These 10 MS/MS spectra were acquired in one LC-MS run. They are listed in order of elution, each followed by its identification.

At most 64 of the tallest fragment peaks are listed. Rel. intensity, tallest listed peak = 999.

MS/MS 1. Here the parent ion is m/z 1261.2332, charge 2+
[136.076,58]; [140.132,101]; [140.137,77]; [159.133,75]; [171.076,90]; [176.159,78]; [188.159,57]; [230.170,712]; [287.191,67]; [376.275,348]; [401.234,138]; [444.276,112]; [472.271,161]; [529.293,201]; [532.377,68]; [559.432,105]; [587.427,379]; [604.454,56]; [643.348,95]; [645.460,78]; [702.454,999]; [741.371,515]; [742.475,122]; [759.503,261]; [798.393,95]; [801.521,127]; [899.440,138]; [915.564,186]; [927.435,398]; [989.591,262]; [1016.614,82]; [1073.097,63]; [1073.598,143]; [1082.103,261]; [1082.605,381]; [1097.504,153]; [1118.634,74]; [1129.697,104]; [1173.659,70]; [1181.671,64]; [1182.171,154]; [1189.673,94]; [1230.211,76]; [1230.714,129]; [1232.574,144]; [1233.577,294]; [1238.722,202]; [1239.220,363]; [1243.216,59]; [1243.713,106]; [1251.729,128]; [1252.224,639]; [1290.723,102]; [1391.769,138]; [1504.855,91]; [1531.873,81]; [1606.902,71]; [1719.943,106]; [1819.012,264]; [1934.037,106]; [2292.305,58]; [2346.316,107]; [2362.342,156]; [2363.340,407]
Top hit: [+229.1629]-K[+229.1629]DVNTLTTAETENLRK[+229.1629] picked at isotope +1 (near certain, 99%)
Ions assigned: 230.17 [intact tag], 376.28 [y1+], 532.38 [y2+], 559.43 [a1+], 587.43 [b1+], 645.46 [y3+], 702.45 [b2+], 742.48 [y4-NH3+], 759.50 [y4+], 801.52 [b3+], 915.56 [b4+], 989.59 [y6+], 1016.61 [b5+], 1073.10 [b15++], 1073.60 [b15++ isotope], 1118.63 [y7+], 1129.70 [b6+], 1189.67 [y8+], 1251.73 [p-H2O++], 1252.22 [p-NH3++], 1290.72 [y9+], 1391.77 [y10+], 1504.86 [y11+], 1531.87 [b10+], 1719.94 [y13+], 1819.01 [y14+], 1934.04 [y15+]

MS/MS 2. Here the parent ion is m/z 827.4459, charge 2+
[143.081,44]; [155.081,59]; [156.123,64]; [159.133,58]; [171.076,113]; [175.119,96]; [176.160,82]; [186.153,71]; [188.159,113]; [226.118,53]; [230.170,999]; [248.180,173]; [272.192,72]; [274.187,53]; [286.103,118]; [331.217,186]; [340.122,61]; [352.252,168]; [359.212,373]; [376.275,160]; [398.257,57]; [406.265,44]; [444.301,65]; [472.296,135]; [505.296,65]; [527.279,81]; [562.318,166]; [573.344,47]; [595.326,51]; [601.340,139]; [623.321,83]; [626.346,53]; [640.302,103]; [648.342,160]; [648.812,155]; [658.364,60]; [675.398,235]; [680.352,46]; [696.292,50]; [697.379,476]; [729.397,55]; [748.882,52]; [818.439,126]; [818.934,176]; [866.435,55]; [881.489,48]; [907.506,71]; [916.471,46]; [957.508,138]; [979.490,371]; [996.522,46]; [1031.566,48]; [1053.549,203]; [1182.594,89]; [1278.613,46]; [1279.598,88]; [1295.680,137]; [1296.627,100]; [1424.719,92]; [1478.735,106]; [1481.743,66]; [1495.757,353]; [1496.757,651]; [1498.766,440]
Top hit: [+229.1629]-ELEGALDNANK[+229.1629] with a sodium ion in place of a proton (+21.982 Da); the site is not settled (very likely, 90%)
Ions assigned: 230.17 [intact tag], 331.22 [a1+], 359.21 [b1+], 376.28 [y1+], 444.30 [a2+], 472.30 [b2+], 527.28 [y8++], 573.34 [a3+], 601.34 [b3+], 648.34 [y10++], 658.36 [b4+], 675.40 [y4+], 729.40 [b5+], 818.44 [p-H2O++], 818.93 [p-NH3++], 979.49 [b7+], 996.52 [y7+], 1053.55 [y8+], 1182.59 [y9+], 1278.61 [b10+], 1295.68 [y10+]

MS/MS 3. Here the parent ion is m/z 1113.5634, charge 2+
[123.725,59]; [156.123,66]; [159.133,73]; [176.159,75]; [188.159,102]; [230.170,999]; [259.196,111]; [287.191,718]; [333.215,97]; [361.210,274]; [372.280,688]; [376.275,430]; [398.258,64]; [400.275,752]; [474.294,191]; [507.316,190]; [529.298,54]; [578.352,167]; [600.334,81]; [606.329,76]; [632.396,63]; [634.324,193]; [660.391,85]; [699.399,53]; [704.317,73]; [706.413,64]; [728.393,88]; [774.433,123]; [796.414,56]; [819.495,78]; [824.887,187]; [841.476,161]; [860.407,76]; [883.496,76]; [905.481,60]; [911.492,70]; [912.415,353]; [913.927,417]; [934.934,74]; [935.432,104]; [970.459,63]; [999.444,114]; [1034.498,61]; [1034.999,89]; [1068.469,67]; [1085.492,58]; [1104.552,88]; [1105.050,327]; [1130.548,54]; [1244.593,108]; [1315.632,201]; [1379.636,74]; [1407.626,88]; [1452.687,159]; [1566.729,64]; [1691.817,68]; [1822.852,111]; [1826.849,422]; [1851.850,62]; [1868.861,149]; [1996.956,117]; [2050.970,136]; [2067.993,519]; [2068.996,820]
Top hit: [+229.1629]-GLPYNHANC[+57.0215]EIQAMK[+229.1629] with a sodium ion in place of a proton (+21.982 Da) (unlocalised) (very likely, 90%)
Ions assigned: 230.17 [intact tag], 259.20 [a1+], 287.19 [b1+], 372.28 [a2+], 376.28 [y1+], 400.28 [b2+], 507.32 [y2+], 578.35 [y3+], 632.40 [a4+], 660.39 [b4+], 704.32 [b10++], 706.41 [y4+], 774.43 [b5+], 819.50 [y5+], 824.89 [b12++], 860.41 [b13++], 883.50 [a6+], 911.49 [b6+], 913.93 [y13++], 1104.55 [p-H2O++], 1105.05 [p-NH3++], 1130.55 [y7+], 1244.59 [y8+], 1315.63 [y9+], 1379.64 [a10+], 1407.63 [b10+], 1452.69 [y10+], 1566.73 [y11+], 1826.85 [y13+]

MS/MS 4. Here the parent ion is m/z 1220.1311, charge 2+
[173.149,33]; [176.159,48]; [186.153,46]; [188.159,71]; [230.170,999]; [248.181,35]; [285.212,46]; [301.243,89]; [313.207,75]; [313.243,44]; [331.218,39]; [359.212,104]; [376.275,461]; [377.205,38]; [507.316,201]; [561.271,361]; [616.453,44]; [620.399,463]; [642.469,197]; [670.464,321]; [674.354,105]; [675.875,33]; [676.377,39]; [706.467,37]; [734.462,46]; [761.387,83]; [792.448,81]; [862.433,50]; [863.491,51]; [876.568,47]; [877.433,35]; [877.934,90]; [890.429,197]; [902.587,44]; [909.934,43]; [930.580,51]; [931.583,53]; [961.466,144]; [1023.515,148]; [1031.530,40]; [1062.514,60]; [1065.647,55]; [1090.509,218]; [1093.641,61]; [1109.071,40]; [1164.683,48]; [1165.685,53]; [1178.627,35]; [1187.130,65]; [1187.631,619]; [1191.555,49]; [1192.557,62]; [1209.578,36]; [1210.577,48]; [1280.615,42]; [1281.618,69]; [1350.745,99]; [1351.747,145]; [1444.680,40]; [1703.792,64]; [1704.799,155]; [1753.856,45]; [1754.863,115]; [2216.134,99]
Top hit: [+229.1629]-M[+15.9949]K[+229.1629]PYYAADC[+57.0215]AGDLMK[+229.1629] picked at isotope +2 (near certain, 99%)
Ions assigned: 230.17 [intact tag], 376.28 [y1+], 377.21 [b1+], 507.32 [y2+], 620.40 [y3+], 670.46 [b2-CH4SO+], 706.47 [a2+], 734.46 [b2+], 792.45 [y5+], 863.49 [y6+], 930.58 [b4-CH4SO+], 931.58 [b4-CH4SO+ isotope], 1023.52 [y7+], 1093.64 [b5-CH4SO+], 1164.68 [b6-CH4SO+], 1165.69 [b6-CH4SO+ isotope], 1187.13 [p-CH4SO++], 1187.63 [p-CH4SO++ isotope], 1192.56 [y9-NH3+], 1209.58 [y9+], 1210.58 [y9+ isotope], 1280.62 [y10+], 1281.62 [y10+ isotope], 1350.75 [b8-CH4SO+], 1351.75 [b8-CH4SO+ isotope], 1703.79 [y13+], 1704.80 [y13+ isotope], 1753.86 [b12-CH4SO+], 1754.86 [b12-CH4SO+ isotope]

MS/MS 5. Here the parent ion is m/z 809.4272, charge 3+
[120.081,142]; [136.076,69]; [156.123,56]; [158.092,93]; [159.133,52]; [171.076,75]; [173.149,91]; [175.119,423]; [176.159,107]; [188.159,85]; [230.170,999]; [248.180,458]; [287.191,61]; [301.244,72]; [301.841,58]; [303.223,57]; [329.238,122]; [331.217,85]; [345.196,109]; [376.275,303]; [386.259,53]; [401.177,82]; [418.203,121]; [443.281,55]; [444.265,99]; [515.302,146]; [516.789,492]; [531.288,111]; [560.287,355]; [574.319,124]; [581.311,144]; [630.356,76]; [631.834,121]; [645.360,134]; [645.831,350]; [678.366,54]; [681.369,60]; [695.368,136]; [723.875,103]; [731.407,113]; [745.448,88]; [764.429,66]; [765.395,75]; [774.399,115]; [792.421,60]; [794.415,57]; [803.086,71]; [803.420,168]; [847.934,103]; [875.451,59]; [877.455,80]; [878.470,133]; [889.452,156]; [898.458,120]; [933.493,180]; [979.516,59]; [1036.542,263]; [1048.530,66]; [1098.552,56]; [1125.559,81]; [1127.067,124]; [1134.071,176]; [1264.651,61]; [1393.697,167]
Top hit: [+229.1629]-TNDK[+229.1629]DEEVGTFTVLGGER picked at isotope +1 (near certain, 99%)
Ions assigned: 120.08 [imm F], 158.09 [y1-NH3+], 175.12 [y1+], 230.17 [intact tag], 303.22 [a1+], 331.22 [b1+], 401.18 [y4-NH3+], 418.20 [y4+], 516.79 [b5++], 531.29 [y5+], 560.29 [b3+], 581.31 [b6++], 630.36 [y6+], 645.83 [b7++], 695.37 [b8++], 723.88 [b9++], 731.41 [y7+], 765.40 [b10-H2O++], 774.40 [b10++], 803.09 [p-H2O+++], 803.42 [p-NH3+++], 847.93 [b11++], 878.47 [y8+], 889.45 [b12-H2O++], 898.46 [b12++], 933.49 [y15++], 979.52 [y9+], 1036.54 [y10+], 1264.65 [y12+], 1393.70 [y13+]

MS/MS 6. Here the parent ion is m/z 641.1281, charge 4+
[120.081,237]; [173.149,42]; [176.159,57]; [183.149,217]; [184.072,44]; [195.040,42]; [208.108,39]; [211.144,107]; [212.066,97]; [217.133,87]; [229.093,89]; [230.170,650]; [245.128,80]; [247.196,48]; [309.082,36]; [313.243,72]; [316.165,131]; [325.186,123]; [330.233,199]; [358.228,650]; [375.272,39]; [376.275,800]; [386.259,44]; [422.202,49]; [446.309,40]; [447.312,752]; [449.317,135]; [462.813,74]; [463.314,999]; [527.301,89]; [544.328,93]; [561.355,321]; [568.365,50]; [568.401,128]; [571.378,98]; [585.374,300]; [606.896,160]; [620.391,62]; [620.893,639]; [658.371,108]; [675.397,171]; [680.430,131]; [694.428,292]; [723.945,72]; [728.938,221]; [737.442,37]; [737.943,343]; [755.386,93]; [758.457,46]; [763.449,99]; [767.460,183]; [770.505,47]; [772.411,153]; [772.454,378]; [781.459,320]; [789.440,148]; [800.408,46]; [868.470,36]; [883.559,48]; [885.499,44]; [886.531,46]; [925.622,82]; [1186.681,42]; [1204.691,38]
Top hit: [+229.1629]-QPLK[+229.1629]PFAFSSPLNNNAK[+229.1629] picked at isotope +1 (near certain, 99%)
Ions assigned: 120.08 [imm F], 183.15 [internal PL-CO], 211.14 [internal PL], 217.13 [internal PF-CO], 229.09 [internal NN], 230.17 [intact tag], 245.13 [internal PF], 316.17 [internal PFA], 325.19 [internal PLN], 330.23 [a1+], 358.23 [b1+], 376.28 [y1+], 447.31 [y2+], 463.31 [b4++], 544.33 [y3-NH3+], 561.36 [y3+], 568.37 [b3+], 568.40 [internal PLK[+229.1629]], 585.37 [b6++], 620.89 [b7++], 658.37 [y4-NH3+], 675.40 [y4+], 694.43 [b8++], 728.94 [b9-H2O++], 737.94 [b9++], 772.41 [y5-NH3+], 772.45 [b10-H2O++], 781.46 [b10++], 789.44 [y5+], 883.56 [internal PLK[+229.1629]PFA], 885.50 [y6-NH3+], 886.53 [b12++], 925.62 [b4+]

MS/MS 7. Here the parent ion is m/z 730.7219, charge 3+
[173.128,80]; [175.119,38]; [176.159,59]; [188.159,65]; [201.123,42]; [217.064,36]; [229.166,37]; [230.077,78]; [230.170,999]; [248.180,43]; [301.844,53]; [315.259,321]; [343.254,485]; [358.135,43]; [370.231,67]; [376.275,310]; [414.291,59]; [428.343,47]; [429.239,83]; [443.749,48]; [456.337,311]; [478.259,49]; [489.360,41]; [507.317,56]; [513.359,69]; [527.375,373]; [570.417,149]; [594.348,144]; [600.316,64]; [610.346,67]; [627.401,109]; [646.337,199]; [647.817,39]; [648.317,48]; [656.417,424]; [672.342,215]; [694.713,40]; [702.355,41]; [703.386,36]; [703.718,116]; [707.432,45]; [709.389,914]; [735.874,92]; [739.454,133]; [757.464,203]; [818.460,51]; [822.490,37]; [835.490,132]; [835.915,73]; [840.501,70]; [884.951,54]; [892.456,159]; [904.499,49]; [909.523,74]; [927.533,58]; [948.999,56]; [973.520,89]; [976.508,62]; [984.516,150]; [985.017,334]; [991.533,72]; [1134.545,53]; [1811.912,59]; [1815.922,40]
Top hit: [+229.1629]-ILAETM[+15.9949]SINDQLSMK[+229.1629] with a sodium ion in place of a proton (+21.982 Da) (unlocalised) (very likely, 90%)
Ions assigned: 230.17 [intact tag], 315.26 [a1+], 343.25 [b1+], 376.28 [y1+], 428.34 [a2+], 456.34 [b2+], 507.32 [y2+], 527.38 [b3+], 594.35 [y3+], 600.32 [y8++], 656.42 [b4+], 707.43 [y4+], 709.39 [p-CH4SO+++], 739.45 [b5-H2O+], 757.46 [b5+], 818.46 [y5-NH3+], 835.49 [y5+], 840.50 [b6-CH4SO+], 904.50 [b6+], 927.53 [b7-CH4SO+], 973.52 [b7-H2O+], 991.53 [b7+]

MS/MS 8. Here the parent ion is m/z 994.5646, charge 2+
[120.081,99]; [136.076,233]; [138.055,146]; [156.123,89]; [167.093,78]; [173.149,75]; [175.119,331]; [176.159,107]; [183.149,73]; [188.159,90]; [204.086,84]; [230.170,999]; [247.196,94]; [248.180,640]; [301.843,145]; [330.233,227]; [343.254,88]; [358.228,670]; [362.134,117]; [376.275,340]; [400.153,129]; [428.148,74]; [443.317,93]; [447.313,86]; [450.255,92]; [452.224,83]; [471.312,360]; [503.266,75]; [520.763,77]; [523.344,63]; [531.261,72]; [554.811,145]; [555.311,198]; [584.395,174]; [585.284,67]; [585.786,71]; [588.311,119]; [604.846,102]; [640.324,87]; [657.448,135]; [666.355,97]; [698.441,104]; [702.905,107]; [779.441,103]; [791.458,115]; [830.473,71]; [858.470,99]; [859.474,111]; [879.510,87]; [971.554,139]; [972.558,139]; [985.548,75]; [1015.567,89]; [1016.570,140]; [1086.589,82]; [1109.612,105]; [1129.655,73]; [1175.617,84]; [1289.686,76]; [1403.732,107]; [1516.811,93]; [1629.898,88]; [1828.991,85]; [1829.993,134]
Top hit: [+229.1629]-QLLNC[+57.0215]LHVITIYNR picked at isotope +2 (near certain, 99%)
Ions assigned: 136.08 [imm Y], 175.12 [y1+], 230.17 [intact tag], 330.23 [a1+], 358.23 [b1+], 443.32 [a2+], 452.22 [y3+], 471.31 [b2+], 554.81 [b7++], 555.31 [b7++ isotope], 584.40 [b3+], 666.36 [y5+], 698.44 [b4+], 779.44 [y6+], 830.47 [a5+], 858.47 [b5+], 859.47 [b5+ isotope], 971.55 [b6+], 972.56 [b6+ isotope], 1015.57 [y8+], 1016.57 [y8+ isotope]

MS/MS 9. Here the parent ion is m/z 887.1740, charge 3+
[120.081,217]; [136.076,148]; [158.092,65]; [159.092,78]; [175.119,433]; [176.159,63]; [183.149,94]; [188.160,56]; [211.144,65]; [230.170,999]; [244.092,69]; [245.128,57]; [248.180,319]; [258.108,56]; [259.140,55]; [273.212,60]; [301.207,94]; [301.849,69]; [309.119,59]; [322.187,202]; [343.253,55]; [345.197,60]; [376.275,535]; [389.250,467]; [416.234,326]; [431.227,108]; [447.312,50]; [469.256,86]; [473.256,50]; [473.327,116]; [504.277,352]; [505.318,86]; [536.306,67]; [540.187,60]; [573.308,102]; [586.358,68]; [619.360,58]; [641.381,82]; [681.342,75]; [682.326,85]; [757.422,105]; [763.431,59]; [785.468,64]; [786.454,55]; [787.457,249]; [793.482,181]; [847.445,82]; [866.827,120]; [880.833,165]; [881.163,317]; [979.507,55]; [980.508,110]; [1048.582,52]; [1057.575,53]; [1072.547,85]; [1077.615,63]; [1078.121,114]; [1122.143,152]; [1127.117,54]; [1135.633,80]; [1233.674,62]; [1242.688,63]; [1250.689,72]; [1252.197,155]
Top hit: [+229.1629]-ADGLQGSVDRLK[+229.1629]LQVDDLTR picked at isotope +2 (very likely, 90%)
Ions assigned: 158.09 [y1-NH3+], 175.12 [y1+], 230.17 [intact tag], 259.14 [y2-NH3+], 273.21 [a1+], 301.21 [b1+], 389.25 [y3+], 416.23 [b2+], 473.26 [b3+], 504.28 [y4+], 793.48 [y11++], 880.83 [p-NH3+++], 881.16 [p-NH3+++ isotope], 1072.55 [b9+], 1077.62 [b16++], 1078.12 [b16++ isotope], 1233.67 [b19-NH3++]

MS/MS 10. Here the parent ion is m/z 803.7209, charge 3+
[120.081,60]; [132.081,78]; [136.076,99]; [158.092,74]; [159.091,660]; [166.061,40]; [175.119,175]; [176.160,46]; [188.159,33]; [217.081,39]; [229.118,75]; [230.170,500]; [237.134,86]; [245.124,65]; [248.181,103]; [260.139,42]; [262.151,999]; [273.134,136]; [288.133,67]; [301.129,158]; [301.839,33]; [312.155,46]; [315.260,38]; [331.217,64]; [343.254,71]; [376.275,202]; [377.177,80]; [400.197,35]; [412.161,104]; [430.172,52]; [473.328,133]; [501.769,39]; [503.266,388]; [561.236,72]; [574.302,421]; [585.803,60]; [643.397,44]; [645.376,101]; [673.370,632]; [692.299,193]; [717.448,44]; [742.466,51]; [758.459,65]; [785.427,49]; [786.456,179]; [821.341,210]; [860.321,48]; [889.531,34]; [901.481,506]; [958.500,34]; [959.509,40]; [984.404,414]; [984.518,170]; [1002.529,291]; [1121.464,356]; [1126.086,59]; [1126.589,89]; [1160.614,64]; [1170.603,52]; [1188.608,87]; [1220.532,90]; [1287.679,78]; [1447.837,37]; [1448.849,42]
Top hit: [+229.1629]-TGDAVLDTWVHYEWEDSR picked at isotope +1 (near certain, 99%)
Ions assigned: 136.08 [imm Y], 158.09 [y1-NH3+], 159.09 [imm W], 175.12 [y1+], 217.08 [internal DT], 229.12 [internal LD], 230.17 [intact tag], 237.13 [internal VH], 245.12 [y2-NH3+], 260.14 [internal TW-CO], 262.15 [y2+], 273.13 [internal HY-CO], 288.13 [internal TW], 301.13 [internal HY], 331.22 [b1+], 377.18 [y3+], 400.20 [internal VHY], 412.16 [internal HYE-H2O], 430.17 [internal HYE], 503.27 [b3+], 561.24 [y8++], 574.30 [b4+], 645.38 [a5+], 673.37 [b5+], 692.30 [y5+], 758.46 [a6+], 786.46 [b6+], 821.34 [y6+], 901.48 [b7+], 984.40 [y7+], 984.52 [b8-H2O+], 1002.53 [b8+], 1121.46 [y8+], 1160.61 [a9+], 1170.60 [b9-H2O+], 1188.61 [b9+], 1220.53 [y9+], 1287.68 [b10+]

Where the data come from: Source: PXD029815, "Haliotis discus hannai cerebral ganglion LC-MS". Taxon: Haliotis discus hannai. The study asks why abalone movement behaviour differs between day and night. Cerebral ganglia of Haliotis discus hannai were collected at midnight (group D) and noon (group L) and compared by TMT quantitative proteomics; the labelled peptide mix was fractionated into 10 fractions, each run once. Sample conditions: run type: fraction series; material: cerebral ganglion; time of day: 00:00 (group D) and 12:00 (group L) mixed in TMT set. Protease for the digest: trypsin. Spectra were acquired by HCD fragmentation; the instrument was LTQ FT.